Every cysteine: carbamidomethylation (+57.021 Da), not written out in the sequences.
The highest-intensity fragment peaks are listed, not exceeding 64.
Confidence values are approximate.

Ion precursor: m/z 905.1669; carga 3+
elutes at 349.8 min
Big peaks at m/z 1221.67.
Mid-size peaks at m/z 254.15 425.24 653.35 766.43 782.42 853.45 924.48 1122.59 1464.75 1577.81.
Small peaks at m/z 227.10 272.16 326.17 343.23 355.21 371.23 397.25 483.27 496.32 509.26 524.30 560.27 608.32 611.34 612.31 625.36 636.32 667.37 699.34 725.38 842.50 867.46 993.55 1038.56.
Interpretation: ATVVPEVVVELLNEPSLAAGIEQHAK [0.90]
Calculated mass: 2712.4698 Da
Precursor mass error: +3.3 ppm
Explained intensity: 80%
Backbone bonds with an ion: 11 of 25
Neutral mass: 2712.479 Da
Order not shown by the fragments: A1-V3, P5-L11, N13-E14, P15-L17, G20-I21, H24-K26
Assigned peaks: y(3) (355.21); y(4) (483.27); y(5) (612.31); y(7) (782.42); y(8) (853.45); y(9) (924.48); y(12) (1221.67); y(12)^2 (611.34); y(14) (1464.75); y(15) (1577.81); b(3) (272.16); b(4) (371.23); b(3)-H2O (254.15); a(4) (343.23); internal PE (227.10); internal VPE (326.17); internal VVPE (425.24); internal PEVVV (524.30); internal PEVVVE (653.35)

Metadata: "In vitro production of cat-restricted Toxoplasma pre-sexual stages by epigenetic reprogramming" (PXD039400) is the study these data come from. The study's record names Homo sapiens and Toxoplasma gondii RH. The sample: strain: RH AP2XII-1 mAID / AP2XI-2 mAID; material: infected human foreskin fibroblast cells; genotype: AP2XII-1 and AP2XI-2 conditional double knockdown (auxin-inducible degron); treatment: indole-3-acetic acid (AP2 depletion); time: 48 h; medium: DMEM with 10% fetal bovine serum. The proteins had been digested by trypsin. What were the spectra measured on? Q Exactive HF.